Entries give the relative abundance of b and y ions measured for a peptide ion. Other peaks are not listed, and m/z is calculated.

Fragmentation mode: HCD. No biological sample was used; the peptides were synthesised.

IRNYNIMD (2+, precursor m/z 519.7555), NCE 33
134.04/6 [y1], 265.09/19 [y2], 270.19/4 [b2], 274.15/1 [b4(2+)], 331.17/10 [b5(2+)], 384.24/4 [b3],
387.72/3 [b6(2+)], 547.30/12 [b4], 661.34/100 [b5], 774.43/40 [b6], 905.47/2 [b7], 925.42/1 [y7]

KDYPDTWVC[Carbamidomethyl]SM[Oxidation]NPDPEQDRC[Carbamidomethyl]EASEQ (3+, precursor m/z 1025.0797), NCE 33
147.08/100 [y1], 244.13/16 [b2], 276.12/12 [y2], 363.15/12 [y3], 407.19/41 [b3], 434.19/5 [y4],
453.70/4 [b7(2+)], 503.24/5 [b8(2+)], 504.25/2 [b4], 619.27/23 [b5], 626.77/2 [b10(2+)], 674.78/24 [y11(2+)],
700.29/1 [b11(2+)], 720.32/18 [b6], 723.26/2 [y6], 780.82/16 [y13(2+)], 837.84/3 [y14(2+)], 863.35/2 [b14(2+)],
879.36/19 [y7], 906.40/31 [b7], 976.40/3 [b16(2+)], 994.39/13 [y8], 1005.47/33 [b8], 1122.45/13 [y9],
1165.50/9 [b9], 1251.49/4 [y10], 1252.53/5 [b10], 1285.50/2 [y21(2+)], 1348.54/40 [y11], 1463.57/3 [y12],
1513.61/3 [b12], 1560.62/4 [y13]

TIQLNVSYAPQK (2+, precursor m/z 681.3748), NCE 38
147.11/10 [y1], 215.14/23 [b2], 275.17/7 [y2], 343.20/18 [b3], 372.22/100 [y3], 443.26/25 [y4],
456.28/2 [b4], 606.32/7 [y5], 693.36/19 [y6], 792.43/6 [y7], 906.47/11 [y8], 1019.55/6 [y9],
1147.61/2 [y10]

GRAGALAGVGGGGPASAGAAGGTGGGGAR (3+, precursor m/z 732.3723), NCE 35
175.12/24 [y1], 360.20/5 [y4], 413.23/7 [b5], 417.22/6 [y5], 474.24/25 [y6], 491.26/7 [b13(2+)],
526.31/6 [b6], 539.79/5 [b14(2+)], 575.29/18 [y7], 597.35/12 [b7], 607.80/6 [y16(2+)], 618.83/9 [b16(2+)],
632.31/29 [y8], 654.37/21 [b8], 682.86/13 [b18(2+)], 689.33/100 [y9], 693.33/6 [y19(2+)], 753.44/23 [b9],
760.37/76 [y10], 810.46/9 [b10], 831.41/26 [y11], 867.48/8 [b11], 888.43/90 [y12], 924.50/20 [b12],
959.47/35 [y13], 981.52/65 [b13], 1046.50/32 [y14], 1117.53/7 [y15], 1149.61/7 [b15], 1214.59/8 [y16],
1442.67/6 [y20]

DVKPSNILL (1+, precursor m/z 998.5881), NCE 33
215.10/3 [b2], 245.19/5 [y2], 343.20/9 [b3], 358.27/1 [y3], 440.25/16 [b4], 472.31/2 [y4],
527.28/11 [b5], 559.34/1 [y5], 641.33/18 [b6], 656.40/100 [y6], 754.41/46 [b7], 784.49/34 [y7],
867.49/23 [b8], 883.56/13 [y8]

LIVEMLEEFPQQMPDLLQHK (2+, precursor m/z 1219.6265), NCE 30
227.18/30 [b2], 284.17/12 [y2], 326.24/11 [b3], 412.23/6 [y3], 455.29/27 [b4], 525.31/11 [y4],
586.33/38 [b5], 638.40/21 [y5], 667.85/4 [y11(2+)], 699.41/16 [b6], 828.45/11 [b7], 850.48/58 [y7],
957.50/20 [b8], 981.52/23 [y8], 1109.58/6 [y9], 1237.64/3 [y10], 1334.69/100 [y11], 1481.76/18 [y12],
1610.80/11 [y13], 1739.84/5 [y14]

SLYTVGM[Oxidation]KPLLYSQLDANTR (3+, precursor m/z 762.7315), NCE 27
201.12/38 [b2], 364.19/14 [b3], 461.25/31 [y4], 465.23/14 [b4], 534.26/9 [y9(2+)], 576.27/69 [y5],
689.36/67 [y6], 691.87/13 [b12(2+)], 695.87/10 [y12(2+)], 759.92/9 [y13(2+)], 817.42/34 [y7], 833.44/13 [y14(2+)],
861.95/100 [y15(2+)], 904.45/50 [y8], 911.48/39 [y16(2+)], 962.00/48 [y17(2+)], 1043.54/34 [y18(2+)], 1067.51/42 [y9],
1106.59/10 [b10], 1219.68/17 [b11], 1390.73/21 [y12]